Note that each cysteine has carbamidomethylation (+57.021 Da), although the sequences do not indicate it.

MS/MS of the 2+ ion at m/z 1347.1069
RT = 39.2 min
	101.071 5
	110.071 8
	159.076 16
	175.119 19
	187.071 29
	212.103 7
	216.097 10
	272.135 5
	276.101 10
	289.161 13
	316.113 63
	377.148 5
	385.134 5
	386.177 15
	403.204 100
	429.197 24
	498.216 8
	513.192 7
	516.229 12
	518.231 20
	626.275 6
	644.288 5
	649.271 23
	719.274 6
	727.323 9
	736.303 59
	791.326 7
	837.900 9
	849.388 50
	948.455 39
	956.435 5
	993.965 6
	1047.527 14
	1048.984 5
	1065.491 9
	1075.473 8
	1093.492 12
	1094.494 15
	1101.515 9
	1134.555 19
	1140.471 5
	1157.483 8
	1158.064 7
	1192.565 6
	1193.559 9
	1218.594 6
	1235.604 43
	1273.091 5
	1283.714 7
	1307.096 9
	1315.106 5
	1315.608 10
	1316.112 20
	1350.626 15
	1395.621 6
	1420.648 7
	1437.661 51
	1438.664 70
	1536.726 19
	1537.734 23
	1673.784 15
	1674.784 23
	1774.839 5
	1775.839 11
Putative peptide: DAELSQM(+15.99)QTHVSDTSVVLSMDNNR, probability 99%
Modifications: oxidation on M7; Chemical formula: C107H177N33O44S2; Calculated mass: 2692.2069 Da; Mass error: -2.8 ppm; Cleavages seen: 22 of 23; Neutral mass: 2692.199 Da
Fragment annotation:
- y3, 403.20
- y13 iso1, 1438.66
- b3, 316.11
- y6, 736.30
- y13, 1437.66
- y7, 849.39
- y11, 1235.60
- y8, 948.46
- b2, 187.07
- b4, 429.20
- y14 iso1, 1537.73
- y5, 649.27
- y15 iso1, 1674.78
- p-CH4SO 2+ iso2, 1316.11
- y4, 518.23
- y14, 1536.73
- y1, 175.12
- y10, 1134.56
- a2, 159.08
- y15, 1673.78
- y3-NH3, 386.18
- y12, 1350.63
- b10-CH4SO iso1, 1094.49
- y9, 1047.53
- y2, 289.16
- b5, 516.23
- b10-CH4SO, 1093.49
- y16 iso1, 1775.84
- internal QM(+15.99), 276.10
- p-CH4SO 2+ iso1, 1315.61
- internal SQ, 216.10
- b7-CH4SO, 727.32
- immonium H, 110.07
- b10, 1157.48
- b5-H2O, 498.22
- b7, 791.33
- b6-H2O, 626.28
- y6-NH3, 719.27
- y2-NH3, 272.14
- b10-NH3, 1140.47
- y16, 1774.84
- immonium Q, 101.07
- internal M(+15.99)QT, 377.15
- b9-CH4SO, 956.44
- b6, 644.29
- p-CH4SO 2+, 1315.11

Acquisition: Sample species: Homo sapiens. Tandem mass spectra were obtained by HCD.